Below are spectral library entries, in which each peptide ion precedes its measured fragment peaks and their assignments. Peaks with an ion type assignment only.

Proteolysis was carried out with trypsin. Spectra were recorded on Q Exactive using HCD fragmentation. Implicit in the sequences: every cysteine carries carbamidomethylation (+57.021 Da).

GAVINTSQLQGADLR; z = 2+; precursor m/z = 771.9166
175.119  0.22 y1
200.139  0.09 a3
216.098  0.12 internal NT
228.134  1.00 b3
242.150  0.07 internal QL
288.203  0.49 y2
313.222  0.12 a4
341.218  0.13 b4
403.230  0.12 y3
430.230  0.16 internal TSQL
531.288  0.38 y5
642.323  0.07 y6-NH3
659.347  0.30 y6
900.493  0.18 y8
987.520  0.42 y9
1088.568  0.38 y10
1184.603  0.10 y11-H2O
1185.587  0.15 y11-NH3
1202.610  0.65 y11
1315.698  0.14 y12
Certainty: confident, 99%

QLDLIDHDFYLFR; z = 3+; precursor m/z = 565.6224
120.081  0.77 imm. F
136.076  0.58 imm. Y
175.119  0.64 y1
201.123  0.59 internal LD-CO
214.155  0.46 a2
225.123  0.40 b2-NH3
229.119  0.30 internal LD
242.150  0.30 b2
253.094  0.37 internal DH
322.187  0.29 y2
339.167  0.19 b3-H2O
340.149  0.34 b3-NH3
368.121  0.23 internal DHD
435.270  0.47 y3
452.250  0.25 b4-H2O
466.726  0.49 b8-H2O²⁺
499.248  0.64 y7²⁺
556.761  0.85 y8²⁺
559.620  0.41 p-H2O³⁺
559.954  0.53 p-H2O³⁺ 13C
598.334  0.66 y4
613.302  0.78 y9²⁺
669.846  0.25 y10²⁺
680.364  0.43 b6-H2O
718.852  0.19 y11-NH3²⁺
727.359  0.64 y11²⁺
727.860  0.64 y11²⁺ 13C
745.405  0.90 y5
860.430  1.00 y6
997.485  0.24 y7
1112.507  0.34 y8
Certainty: confident, 99%